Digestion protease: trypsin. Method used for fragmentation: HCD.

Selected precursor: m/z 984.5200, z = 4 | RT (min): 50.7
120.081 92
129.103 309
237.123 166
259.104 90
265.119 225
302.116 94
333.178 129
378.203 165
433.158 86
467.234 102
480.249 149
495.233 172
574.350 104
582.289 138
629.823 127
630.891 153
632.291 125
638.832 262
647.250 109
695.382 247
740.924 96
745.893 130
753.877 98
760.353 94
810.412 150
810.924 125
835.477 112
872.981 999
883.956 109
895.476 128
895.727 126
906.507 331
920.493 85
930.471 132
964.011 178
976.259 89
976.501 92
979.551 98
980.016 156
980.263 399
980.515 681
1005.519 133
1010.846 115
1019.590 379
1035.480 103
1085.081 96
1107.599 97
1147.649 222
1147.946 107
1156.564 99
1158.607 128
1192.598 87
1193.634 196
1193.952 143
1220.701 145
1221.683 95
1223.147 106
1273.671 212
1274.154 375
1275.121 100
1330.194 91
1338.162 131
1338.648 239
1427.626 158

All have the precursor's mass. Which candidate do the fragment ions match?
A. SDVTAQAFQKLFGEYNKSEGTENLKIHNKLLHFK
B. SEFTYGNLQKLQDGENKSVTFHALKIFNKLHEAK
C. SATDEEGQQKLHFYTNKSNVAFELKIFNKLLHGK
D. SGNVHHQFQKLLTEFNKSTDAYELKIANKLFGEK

Choice D, SGNVHHQFQKLLTEFNKSTDAYELKIANKLFGEK.

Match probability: 0.99
Labelled peaks:
- 120.08: Imm-F
- 129.10: y1-H2O
- 259.10: b3
- 333.18: y3
- 467.23: a5
- 480.25: y4
- 495.23: b5
- 574.35: y10^2
- 582.29: b10^2
- 629.82: b11-H2O^2
- 630.89: y11^2
- 632.29: b6
- 638.83: b11^2
- 695.38: b12^2
- 745.89: b13^2
- 760.35: b7
- 810.41: b14^2
- 835.48: y7
- 883.96: b15^2
- 906.51: y8
- 920.49: y16^2
- 964.01: y17^2
- 980.02: p-H2O^4
- 980.26: p-NH3^4
- 980.52: p-NH3^4 M+1
- 1019.59: y9
- 1035.48: b9
- 1085.08: y19^2
- 1156.56: b20^2
- 1158.61: y20^2
- 1223.15: y21^2
- 1273.67: y22^2
- 1330.19: y23^2
- 1338.16: b23^2